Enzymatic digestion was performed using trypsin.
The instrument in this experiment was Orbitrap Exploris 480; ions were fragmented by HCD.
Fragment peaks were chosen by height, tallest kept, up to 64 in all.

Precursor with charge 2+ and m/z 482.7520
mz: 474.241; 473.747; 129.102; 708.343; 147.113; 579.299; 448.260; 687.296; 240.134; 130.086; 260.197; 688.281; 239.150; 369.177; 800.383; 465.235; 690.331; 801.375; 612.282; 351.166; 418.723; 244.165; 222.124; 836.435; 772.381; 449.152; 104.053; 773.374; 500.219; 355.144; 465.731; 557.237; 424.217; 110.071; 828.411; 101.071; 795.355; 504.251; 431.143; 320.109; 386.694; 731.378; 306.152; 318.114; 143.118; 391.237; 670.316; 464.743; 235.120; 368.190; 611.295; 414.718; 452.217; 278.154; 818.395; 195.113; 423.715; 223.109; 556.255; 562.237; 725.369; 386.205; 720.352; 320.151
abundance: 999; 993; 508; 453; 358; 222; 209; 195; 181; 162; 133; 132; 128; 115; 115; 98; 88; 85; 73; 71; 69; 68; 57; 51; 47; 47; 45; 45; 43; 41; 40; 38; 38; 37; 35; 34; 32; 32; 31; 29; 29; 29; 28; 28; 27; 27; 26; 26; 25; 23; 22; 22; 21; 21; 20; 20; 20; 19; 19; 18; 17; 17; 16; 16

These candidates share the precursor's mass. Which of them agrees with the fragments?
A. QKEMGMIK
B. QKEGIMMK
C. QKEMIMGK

Option A: QKEMGMIK. Looking at matched b and y ions, we get 10 for A, 8 for B and 8 for C.

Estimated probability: 0.99
Peak annotations: 101.071 a1, 104.053 Imm-M, 129.102 y1-18, 130.086 y1-17, 147.113 y1, 239.150 b2-18, 240.134 b2-17, 260.197 y2, 318.114 int. EMG, 320.109 int. MGM, 368.190 b3-18, 369.177 b3-17, 386.205 b3, 391.237 y3, 418.723 y7^2, 448.260 y4, 449.152 int. EMGM, 473.747 parent-18^2, 474.241 parent-17^2, 500.219 b4-17, 556.255 b5-18, 557.237 b5-17, 579.299 y5, 687.296 b6-18, 688.281 b6-17, 690.331 y6-18, 708.343 y6, 800.383 b7-18, 818.395 b7, 836.435 y7